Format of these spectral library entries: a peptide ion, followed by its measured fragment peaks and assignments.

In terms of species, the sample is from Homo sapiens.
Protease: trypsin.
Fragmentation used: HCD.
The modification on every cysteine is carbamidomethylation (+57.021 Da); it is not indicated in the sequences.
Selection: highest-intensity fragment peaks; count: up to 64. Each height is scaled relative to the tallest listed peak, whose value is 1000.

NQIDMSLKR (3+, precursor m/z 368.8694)
- 115.05 = 33
- 120.08 = 29
- 129.05 = 34
- 129.10 = 123
- 132.08 = 143
- 136.04 = 27
- 136.08 = 25
- 147.11 = 25
- 149.05 = 28
- 167.05 = 29
- 167.06 = 85
- 171.08 = 155
- 173.13 = 25
- 175.06 = 28
- 175.12 = 134 <y1>
- 181.06 = 29
- 184.07 = 20
- 197.13 = 24
- 209.06 = 118
- 219.08 = 89 <int. MS>
- 226.08 = 116 <b2-NH3>
- 229.12 = 35 <int. ID>
- 235.11 = 23
- 239.16 = 19
- 243.11 = 101 <b2>
- 247.08 = 20 <int. DM>
- 252.14 = 70
- 252.17 = 139 <y4++>
- 277.12 = 180
- 280.13 = 30
- 291.50 = 26
- 293.16 = 22
- 294.15 = 109
- 295.01 = 148
- 299.07 = 88
- 303.22 = 113 <y2>
- 305.11 = 18
- 305.99 = 31
- 308.53 = 20
- 308.69 = 24 <y5-H2O++>
- 308.95 = 21
- 317.69 = 396 <y5++>
- 324.85 = 33
- 327.08 = 431
- 337.84 = 91
- 351.52 = 81
- 357.19 = 129
- 366.20 = 75 <y6-H2O++>
- 366.69 = 107 <y6-NH3++>
- 375.21 = 1000 <y6++>
- 406.98 = 32
- 416.30 = 116 <y3>
- 423.24 = 26 <y7-NH3++>
- 431.75 = 135 <y7++>
- 436.18 = 27
- 436.74 = 82
- 478.67 = 22
- 486.77 = 25 <y8-H2O++>
- 487.27 = 91 <y8-NH3++>
- 503.33 = 552 <y4>
- 531.29 = 31
- 634.37 = 154 <y5>
- 749.40 = 355 <y6>
- 863.01 = 20
Reliability: 0.99

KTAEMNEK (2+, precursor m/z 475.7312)
- 101.11 = 37 <a1>
- 102.06 = 35 <immonium E>
- 110.07 = 31
- 112.09 = 18
- 116.07 = 12
- 120.08 = 15
- 129.10 = 1000 <y1-H2O>
- 130.09 = 110 <y1-NH3>
- 147.11 = 106 <y1>
- 151.09 = 27
- 167.12 = 12
- 173.09 = 17 <int. TA>
- 175.12 = 81
- 185.13 = 35
- 186.09 = 31
- 195.11 = 29
- 199.11 = 15
- 212.14 = 17 <b2-H2O>
- 213.12 = 37 <b2-NH3>
- 215.12 = 15
- 216.13 = 12
- 230.15 = 21 <b2>
- 240.13 = 35
- 244.09 = 26 <int. NE>
- 258.15 = 71 <y2-H2O>
- 276.16 = 18 <y2>
- 302.14 = 29 <int. TAE>
- 303.18 = 42
- 309.15 = 17
- 327.17 = 15
- 355.16 = 12
- 373.17 = 46 <y3-NH3>
- 375.13 = 16 <int. EMN>
- 386.20 = 16
- 390.20 = 54 <y3>
- 396.24 = 28
- 405.24 = 167
- 413.20 = 15 <b4-NH3>
- 417.25 = 13
- 417.74 = 32
- 426.25 = 215
- 466.73 = 60 <p-H2O++>
- 467.22 = 126 <p-NH3++>
- 504.22 = 14 <y4-NH3>
- 521.24 = 101 <y4>
- 525.33 = 17
- 561.27 = 15 <b5>
- 575.22 = 15
- 596.31 = 16
- 604.81 = 78
- 617.29 = 38
- 632.27 = 15 <y5-H2O>
- 650.28 = 77 <y5>
- 658.28 = 17 <b6-NH3>
- 676.27 = 13
- 690.30 = 55
- 721.32 = 289 <y6>
- 787.34 = 14 <b7-NH3>
- 804.35 = 80 <b7>
- 821.34 = 97
- 822.36 = 447 <y7>
- 832.35 = 59
- 836.40 = 17
- 894.52 = 12
Reliability: 0.99